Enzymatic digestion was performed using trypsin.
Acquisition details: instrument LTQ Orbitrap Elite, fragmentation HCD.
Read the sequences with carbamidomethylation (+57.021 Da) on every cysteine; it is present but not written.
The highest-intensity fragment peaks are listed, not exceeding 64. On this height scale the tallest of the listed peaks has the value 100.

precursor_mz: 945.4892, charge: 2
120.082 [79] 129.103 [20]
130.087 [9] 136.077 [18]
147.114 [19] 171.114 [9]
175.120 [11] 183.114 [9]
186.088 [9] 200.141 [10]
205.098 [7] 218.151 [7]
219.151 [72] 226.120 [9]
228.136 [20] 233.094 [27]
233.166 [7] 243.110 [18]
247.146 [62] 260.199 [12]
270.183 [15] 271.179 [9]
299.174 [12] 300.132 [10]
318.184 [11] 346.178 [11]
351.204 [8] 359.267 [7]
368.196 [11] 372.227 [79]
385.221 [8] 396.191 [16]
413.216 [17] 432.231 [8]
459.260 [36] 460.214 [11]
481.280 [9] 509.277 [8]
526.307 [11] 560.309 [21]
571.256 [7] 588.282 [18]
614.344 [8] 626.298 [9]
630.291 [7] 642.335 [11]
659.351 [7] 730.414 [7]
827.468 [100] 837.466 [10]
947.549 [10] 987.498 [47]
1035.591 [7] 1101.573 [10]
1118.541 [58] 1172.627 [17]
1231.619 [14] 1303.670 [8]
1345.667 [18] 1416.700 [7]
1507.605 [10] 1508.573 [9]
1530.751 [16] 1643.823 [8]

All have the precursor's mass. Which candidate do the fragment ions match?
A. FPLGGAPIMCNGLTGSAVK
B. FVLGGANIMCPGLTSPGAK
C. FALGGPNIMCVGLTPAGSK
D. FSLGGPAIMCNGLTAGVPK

B.

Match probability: 0.99
Interpreted peaks:
| m/z | ion |
|---|---|
| 120.08 | imm. F |
| 129.10 | y1-18 |
| 130.09 | y1-17 |
| 147.11 | y1 |
| 171.11 | LG internal |
| 186.09 | AN internal |
| 200.14 | y2-18 |
| 218.15 | y2 |
| 219.15 | a2 |
| 226.12 | PGA internal |
| 228.14 | NI internal |
| 243.11 | GAN internal |
| 247.15 | b2 |
| 270.18 | VLG internal |
| 299.17 | ANI internal |
| 300.13 | GGAN internal |
| 372.23 | y4 |
| 459.26 | y5 |
| 560.31 | y6 |
| 642.34 | b7-17 |
| 659.35 | b7 |
| 730.41 | y8 |
| 827.47 | y9 |
| 987.50 | y10 |
| 1118.54 | y11 |
| 1231.62 | y12 |
| 1345.67 | y13 |
| 1416.70 | y14 |
| 1530.75 | y16 |
| 1643.82 | y17 |